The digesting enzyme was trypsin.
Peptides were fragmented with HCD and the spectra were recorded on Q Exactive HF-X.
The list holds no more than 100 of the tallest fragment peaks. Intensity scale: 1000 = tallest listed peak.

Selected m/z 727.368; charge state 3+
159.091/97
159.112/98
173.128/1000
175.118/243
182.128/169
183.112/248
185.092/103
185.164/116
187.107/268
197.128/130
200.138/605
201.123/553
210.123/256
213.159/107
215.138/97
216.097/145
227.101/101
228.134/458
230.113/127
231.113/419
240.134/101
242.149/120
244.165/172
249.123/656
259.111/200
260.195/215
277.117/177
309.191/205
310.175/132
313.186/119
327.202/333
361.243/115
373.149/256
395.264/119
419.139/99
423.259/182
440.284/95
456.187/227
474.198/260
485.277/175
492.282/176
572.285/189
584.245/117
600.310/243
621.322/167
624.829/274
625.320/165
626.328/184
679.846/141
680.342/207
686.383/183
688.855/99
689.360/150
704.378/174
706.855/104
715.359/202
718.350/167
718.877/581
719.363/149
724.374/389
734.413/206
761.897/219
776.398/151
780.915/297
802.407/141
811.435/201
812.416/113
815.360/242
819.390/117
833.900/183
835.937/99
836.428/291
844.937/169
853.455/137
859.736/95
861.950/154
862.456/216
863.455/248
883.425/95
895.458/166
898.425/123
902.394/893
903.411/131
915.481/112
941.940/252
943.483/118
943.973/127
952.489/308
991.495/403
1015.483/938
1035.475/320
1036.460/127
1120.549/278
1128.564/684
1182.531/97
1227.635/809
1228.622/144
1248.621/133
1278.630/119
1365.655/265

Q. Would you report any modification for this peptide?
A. Negative.

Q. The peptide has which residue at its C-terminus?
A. Lysine, written K.

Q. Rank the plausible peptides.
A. EFNTQLAQKEQELEMTIK
Certainty: 0.99
Other candidates: none

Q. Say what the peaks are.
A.
  260.195 y(2) +IK
  361.243 y(3) +T
  492.282 y(4) +M
  621.322 y(5) +E
  734.413 y(6) +L
  863.455 y(7) +E
  991.495 y(8) +Q
  1120.549 y(9) +E
  624.829 y(10)++ +K
  688.855 y(11)++ +Q
  724.374 y(12)++ +A
  780.915 y(13)++ +L
  844.937 y(14)++ +Q
  895.458 y(15)++ +T
  952.489 y(16)++ +N
  277.117 b(2) +EF
  679.846 y(11)-H2O++
  680.342 y(11)-NH3++
  715.359 y(12)-H2O++
  835.937 y(14)-H2O++
  836.428 y(14)-NH3++
  943.483 y(16)-H2O++
  943.973 y(16)-NH3++
  259.111 b(2)-H2O
  373.149 b(3)-H2O
  474.198 b(4)-H2O
  249.123 a(2)
  313.186 internal QLA
  689.360 y(11)++ iso1
Likely interfering peptide: QVVILSQDSFYR/2 at m/z 727.89, with y(1) 175.118, b(2) 228.134, b(3) 327.202, b(4) 440.284, y(6) 815.360, y(7) 902.394, y(8) 1015.483, y(9) 1128.564, y(10) 1227.635